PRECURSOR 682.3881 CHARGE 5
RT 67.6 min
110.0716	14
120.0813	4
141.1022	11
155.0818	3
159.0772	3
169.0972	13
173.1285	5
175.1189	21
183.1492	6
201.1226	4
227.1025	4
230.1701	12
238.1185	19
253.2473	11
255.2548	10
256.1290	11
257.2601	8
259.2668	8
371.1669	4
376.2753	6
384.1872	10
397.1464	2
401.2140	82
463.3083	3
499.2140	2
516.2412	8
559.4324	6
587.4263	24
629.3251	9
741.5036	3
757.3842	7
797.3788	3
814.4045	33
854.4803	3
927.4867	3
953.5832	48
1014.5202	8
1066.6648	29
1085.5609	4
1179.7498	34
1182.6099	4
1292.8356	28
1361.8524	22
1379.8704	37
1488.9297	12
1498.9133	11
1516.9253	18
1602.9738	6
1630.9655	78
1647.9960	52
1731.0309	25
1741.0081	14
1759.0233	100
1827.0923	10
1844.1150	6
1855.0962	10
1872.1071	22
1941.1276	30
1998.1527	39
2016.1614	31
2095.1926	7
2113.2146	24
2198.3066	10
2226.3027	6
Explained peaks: 175.1189: y1 +R; 401.2140: y3 +PE; 516.2412: y4 +D; 629.3251: y5 +I; 757.3842: y6 +Q; 814.4045: y7 +G; 927.4867: y8 +L; 1014.5202: y9 +S; 1085.5609: y10 +A; 1182.6099: y11 +P; 587.4263: b1 +[+229.1629]-K[+229.1629]; 741.5036: b3 +PG; 953.5832: b5 +PD; 1066.6648: b6 +I; 1179.7498: b7 +I; 1292.8356: b8 +L; 1379.8704: b9 +S; 1516.9253: b10 +H; 1630.9655: b11 +N; 1759.0233: b12 +Q; 1872.1071: b13 +L; 2016.1614: b15 +SG; 2113.2146: b16 +P; 2226.3027: b17 +I; 384.1872: y3-NH3; 499.2140: y4-NH3; 797.3788: y7-NH3; 1361.8524: b9-H2O; 1498.9133: b10-H2O; 1741.0081: b12-H2O; 1855.0962: b13-NH3; 1941.1276: b14-H2O; 1998.1527: b15-H2O; 2095.1926: b16-H2O; 559.4324: a1; 1488.9297: a10; 1602.9738: a11; 1731.0309: a12; 1844.1150: a13; 2198.3066: a17; 141.1022: int. PA-CO; 155.0818: int. PG; 159.0772: int. AS; 169.0972: int. PA; 173.1285: int. LS-CO; 201.1226: int. LS; 227.1025: int. PE; 238.1185: int. PAS-H2O; 256.1290: int. PAS; 110.0716: imm(H); 230.1701: whole tag
Matches: {"[+229.1629]-K[+229.1629]PGPDIILSHNQLSGPIPASLGQIDPER": "99%"}
Calculated monoisotopic mass: 3406.8978 Da; Error: +1.8 ppm; Share of listed intensity explained: 88%; Bond coverage: 23 of 27; Neutral mass: 3406.904 Da; Stretches of unproven order: P2-G3, P4-D5, S14-G15, P26-E27

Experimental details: Sample origin: Lathyrus oleraceus subsp. oleraceus. Yellow pea seeds were treated with radio frequency processing and the protein isolate was analysed by TMT-labelled global proteomics. Runs are fractions of two TMT plexes; the mixed conditions are labelled within each run. The sample: material: seed protein isolate. The peptides come from proteins digested with trypsin. The instrument used was Q Exactive.